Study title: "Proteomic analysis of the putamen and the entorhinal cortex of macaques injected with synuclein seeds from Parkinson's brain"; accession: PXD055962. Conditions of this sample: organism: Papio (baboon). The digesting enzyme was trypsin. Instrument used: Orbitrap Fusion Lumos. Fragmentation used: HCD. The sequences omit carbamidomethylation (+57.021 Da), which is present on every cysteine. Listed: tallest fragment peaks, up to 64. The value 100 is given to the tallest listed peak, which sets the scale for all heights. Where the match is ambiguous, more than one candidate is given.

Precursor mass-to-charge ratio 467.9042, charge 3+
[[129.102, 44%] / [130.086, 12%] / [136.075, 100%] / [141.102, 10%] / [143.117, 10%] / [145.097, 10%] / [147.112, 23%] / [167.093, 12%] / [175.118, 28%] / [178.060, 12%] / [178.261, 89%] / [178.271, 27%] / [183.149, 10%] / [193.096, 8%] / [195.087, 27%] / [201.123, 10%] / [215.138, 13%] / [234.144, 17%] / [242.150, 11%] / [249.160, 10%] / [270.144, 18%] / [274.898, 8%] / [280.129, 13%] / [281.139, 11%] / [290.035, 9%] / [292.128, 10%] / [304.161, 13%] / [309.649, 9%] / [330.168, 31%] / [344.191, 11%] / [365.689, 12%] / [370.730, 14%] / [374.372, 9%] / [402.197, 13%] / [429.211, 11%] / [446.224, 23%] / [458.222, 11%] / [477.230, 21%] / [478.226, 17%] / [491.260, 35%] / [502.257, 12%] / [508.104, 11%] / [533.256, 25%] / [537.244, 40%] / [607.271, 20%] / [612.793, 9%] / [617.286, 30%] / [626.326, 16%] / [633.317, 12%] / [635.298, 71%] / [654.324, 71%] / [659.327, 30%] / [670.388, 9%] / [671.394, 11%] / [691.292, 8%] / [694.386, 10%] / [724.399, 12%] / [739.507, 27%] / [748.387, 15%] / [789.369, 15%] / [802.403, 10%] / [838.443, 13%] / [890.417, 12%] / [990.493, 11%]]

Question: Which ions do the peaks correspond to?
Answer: y1 147.112, y2 234.144, y4 477.230, y6 635.298, y7 748.387, b5 491.260, b6 654.324, y1-H2O 129.102, y1-NH3 130.086, y3-H2O 344.191, y6-H2O 617.286, y7-H2O++ 365.689, a6 626.326, FSG internal 292.128, immonium Y 136.075

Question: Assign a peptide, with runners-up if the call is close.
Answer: KAFSGYLGTDQSK
Estimated confidence: 0.99

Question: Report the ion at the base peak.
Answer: m/z 136.075 is labelled immonium Y, which refers to the immonium ion of tyrosine.